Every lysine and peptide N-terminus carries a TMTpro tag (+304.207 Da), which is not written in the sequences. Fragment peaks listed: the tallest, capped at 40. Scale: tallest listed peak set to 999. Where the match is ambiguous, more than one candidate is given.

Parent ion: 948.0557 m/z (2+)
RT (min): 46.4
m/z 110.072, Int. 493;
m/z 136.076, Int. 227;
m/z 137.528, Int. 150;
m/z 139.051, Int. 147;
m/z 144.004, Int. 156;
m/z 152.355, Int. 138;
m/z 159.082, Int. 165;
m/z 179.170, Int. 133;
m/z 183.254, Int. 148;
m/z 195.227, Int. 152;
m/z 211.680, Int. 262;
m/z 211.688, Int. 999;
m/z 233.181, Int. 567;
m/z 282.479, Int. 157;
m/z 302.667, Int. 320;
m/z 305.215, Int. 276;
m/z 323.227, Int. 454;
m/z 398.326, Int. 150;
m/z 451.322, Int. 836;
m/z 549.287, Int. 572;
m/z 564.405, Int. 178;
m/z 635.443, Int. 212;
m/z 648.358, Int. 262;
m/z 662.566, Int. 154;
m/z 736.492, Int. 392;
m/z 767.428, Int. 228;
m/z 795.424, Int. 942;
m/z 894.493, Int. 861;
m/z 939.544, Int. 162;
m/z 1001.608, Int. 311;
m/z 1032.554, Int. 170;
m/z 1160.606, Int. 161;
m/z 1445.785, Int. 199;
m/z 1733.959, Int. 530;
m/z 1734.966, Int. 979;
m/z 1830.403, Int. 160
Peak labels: 451.322 = y1+ +K, 564.405 = y2+ +I, 635.443 = y3+ +A, 736.492 = y4+ +T, 1001.608 = y6+ +HQ, 549.287 = b2+ +ED, 648.358 = b3+ +V, 795.424 = b4+ +F, 894.493 = b5+ +V, 767.428 = a4+, 939.544 = precursor-NH3++, 110.072 = imm H, 305.215 = tag ion
Proposed sequence: EDVFVHQTAIK
Reliability: secure, 99%
Close rivals: nothing close
Molecular formula: C74[13C]14H141N17[15N]4O24
Error: +8.4 ppm
Bonds covered: 8 of 10
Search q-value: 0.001
Observed mass: 1894.097 Da

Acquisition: The sample was sourced from Mus musculus. Conditions of this sample: material: whole brain. The digest was prepared with trypsin. Note that the data were acquired on Q Exactive HF-X with HCD fragmentation.